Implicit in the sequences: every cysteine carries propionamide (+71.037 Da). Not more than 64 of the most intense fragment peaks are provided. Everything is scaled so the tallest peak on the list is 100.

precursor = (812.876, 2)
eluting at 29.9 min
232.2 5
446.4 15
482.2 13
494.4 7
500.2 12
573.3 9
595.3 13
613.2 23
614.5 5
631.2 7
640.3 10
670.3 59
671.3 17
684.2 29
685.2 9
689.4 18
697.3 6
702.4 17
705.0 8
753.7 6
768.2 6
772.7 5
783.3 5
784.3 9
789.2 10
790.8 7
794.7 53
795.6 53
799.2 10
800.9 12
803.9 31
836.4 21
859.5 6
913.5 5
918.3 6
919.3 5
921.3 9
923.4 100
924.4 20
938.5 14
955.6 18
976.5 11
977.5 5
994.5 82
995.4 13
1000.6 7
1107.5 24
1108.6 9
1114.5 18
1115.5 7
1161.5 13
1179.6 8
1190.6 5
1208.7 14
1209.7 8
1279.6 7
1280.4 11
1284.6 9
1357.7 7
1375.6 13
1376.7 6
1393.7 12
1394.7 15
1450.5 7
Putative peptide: ESEATLASM[Oxidation]NETIGR
Confidence: 99%
Competing matches: none
Modified residues: oxidation on M9 | Monoisotopic mass: 1623.7410 Da | Matched intensity: 54% | Backbone bonds with an ion: 12 of 14 | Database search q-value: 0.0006 | Order not fixed by the main ion series: E1-S2, N10-E11
Peak assignments: 232.2 is y2; 446.4 is y4; 689.4 is y6; 836.4 is y7; 923.4 is y8; 994.5 is y9; 1107.5 is y10; 1208.7 is y11; 1279.6 is y12; 640.3 is y12²⁺; 705.0 is y13²⁺; 631.2 is b6; 702.4 is b7; 789.2 is b8; 1179.6 is b11; 1280.4 is b12; 1393.7 is b13; 1450.5 is b14; 976.5 is y9-H2O; 1190.6 is y11-H2O; 500.2 is b5-H2O; 613.2 is b6-H2O; 918.3 is b9-H2O; 1161.5 is b11-H2O; 1375.6 is b13-H2O; 803.9 is precursor-H2O²⁺; 924.4 is y8+i; 995.4 is y9+i; 1108.6 is y10+i; 1209.7 is y11+i

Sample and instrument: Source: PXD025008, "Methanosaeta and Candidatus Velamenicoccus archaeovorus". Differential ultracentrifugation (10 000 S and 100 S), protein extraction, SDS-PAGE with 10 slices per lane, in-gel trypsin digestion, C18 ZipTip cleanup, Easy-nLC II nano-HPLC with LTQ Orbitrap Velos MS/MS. Sample conditions: run type: fraction series; organism: Methanosaeta and Candidatus Velamenicoccus archaeovorus (enrichment culture); material: cells; medium: methanogenic medium with limonene as carbon source; fraction: gel slice 02. Cleavage enzyme: trypsin. Instrument = LTQ Orbitrap Velos; fragmentation = CID. Fragments were measured at unit resolution, so match them within 0.5 m/z.